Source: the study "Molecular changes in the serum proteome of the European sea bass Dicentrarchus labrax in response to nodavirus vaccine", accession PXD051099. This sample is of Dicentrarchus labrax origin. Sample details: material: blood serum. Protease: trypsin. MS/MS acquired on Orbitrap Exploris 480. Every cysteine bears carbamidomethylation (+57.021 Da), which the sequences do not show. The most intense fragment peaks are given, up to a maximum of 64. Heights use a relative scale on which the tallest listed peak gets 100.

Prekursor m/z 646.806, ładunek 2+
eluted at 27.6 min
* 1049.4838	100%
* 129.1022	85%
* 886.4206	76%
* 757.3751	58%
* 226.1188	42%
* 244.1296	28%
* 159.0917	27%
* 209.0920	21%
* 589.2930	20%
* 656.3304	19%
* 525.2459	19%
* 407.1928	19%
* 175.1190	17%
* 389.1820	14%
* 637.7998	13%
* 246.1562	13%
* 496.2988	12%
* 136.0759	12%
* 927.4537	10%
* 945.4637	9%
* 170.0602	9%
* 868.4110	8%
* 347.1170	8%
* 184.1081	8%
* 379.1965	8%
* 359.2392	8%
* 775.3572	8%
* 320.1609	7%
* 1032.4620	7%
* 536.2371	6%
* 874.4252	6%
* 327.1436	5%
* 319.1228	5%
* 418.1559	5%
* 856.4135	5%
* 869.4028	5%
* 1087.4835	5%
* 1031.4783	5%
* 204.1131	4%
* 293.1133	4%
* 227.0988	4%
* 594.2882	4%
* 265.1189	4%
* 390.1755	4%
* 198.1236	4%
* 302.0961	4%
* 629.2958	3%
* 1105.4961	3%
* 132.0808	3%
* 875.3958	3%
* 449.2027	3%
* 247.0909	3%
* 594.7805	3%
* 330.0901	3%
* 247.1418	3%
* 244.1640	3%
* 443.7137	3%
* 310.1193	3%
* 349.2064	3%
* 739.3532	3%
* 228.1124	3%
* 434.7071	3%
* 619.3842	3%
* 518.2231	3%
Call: DKYETCHLAR
How sure: 99%
Modified residues: only the fixed ones | Theoretical neutral mass: 1291.5979 Da | Explained intensity: 64% | Bonds covered: 9 of 9 | Peptide ends: one end was not made by the enzyme
Marked peaks:
136.0759	imm Y
175.1190	y1
226.1188	b2-H2O
244.1296	b2
246.1562	y2
265.1189	internal YE-CO
293.1133	internal YE
359.2392	y3
379.1965	y6(2+)
389.1820	b3-H2O
407.1928	b3
434.7071	y7-H2O(2+)
443.7137	y7(2+)
496.2988	y4
518.2231	b4-H2O
525.2459	y8(2+)
536.2371	b4
589.2930	y9(2+)
637.7998	precursor-H2O(2+)
656.3304	y5
757.3751	y6
868.4110	y7-H2O
886.4206	y7
1031.4783	y8-H2O
1032.4620	y8-NH3
1049.4838	y8